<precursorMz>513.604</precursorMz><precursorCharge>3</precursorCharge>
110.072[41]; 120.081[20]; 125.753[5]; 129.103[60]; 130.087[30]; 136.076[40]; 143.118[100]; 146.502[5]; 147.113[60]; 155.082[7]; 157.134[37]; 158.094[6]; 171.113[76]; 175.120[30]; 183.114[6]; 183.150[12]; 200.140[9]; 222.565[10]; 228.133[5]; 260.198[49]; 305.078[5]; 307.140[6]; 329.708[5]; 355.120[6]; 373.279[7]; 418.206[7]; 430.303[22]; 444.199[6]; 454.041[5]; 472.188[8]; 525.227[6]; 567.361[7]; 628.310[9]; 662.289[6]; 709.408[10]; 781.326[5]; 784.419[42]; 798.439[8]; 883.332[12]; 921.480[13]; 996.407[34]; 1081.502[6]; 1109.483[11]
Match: VAIGGGYHGC(cam)HGILK
P(correct): 99%
Modified residues: carbamidomethylation on C10
Calculated monoisotopic mass: 1537.7824 Da
Share of listed intensity explained: 68%
Bond coverage: 9 of 14
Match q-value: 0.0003
From protein: Uncharacterized protein (SMACR_00458, A0A8S8ZR84)
Location: 126-140
Measured neutral mass: 1537.790 Da
Stretches of unproven order: V1-A2, G4-Y7, G9-C10
Peak labels: 143.118 a2 | 171.113 b2 | 129.103 y1-H2O | 147.113 y1 | 260.198 y2 | 784.419 y7 | 110.072 immonium H | 136.076 immonium Y | 130.087 y1-NH3 | 430.303 y4 | 921.480 y8 | 1109.483 b11 | 628.310 y12²⁺ | 373.279 y3 | 567.361 y5 | 355.120 int. HGC(cam) | 1081.502 a11 | 228.133 int. IGG

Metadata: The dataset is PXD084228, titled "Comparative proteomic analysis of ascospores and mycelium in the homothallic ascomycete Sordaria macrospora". Species sampled: Sordaria macrospora. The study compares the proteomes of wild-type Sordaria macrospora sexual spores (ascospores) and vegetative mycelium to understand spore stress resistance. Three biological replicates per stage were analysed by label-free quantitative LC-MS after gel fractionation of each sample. Sample details: genotype: wild type; medium: SWG medium. The enzyme used for digestion was trypsin. Acquisition details: instrument Q Exactive HF, fragmentation HCD.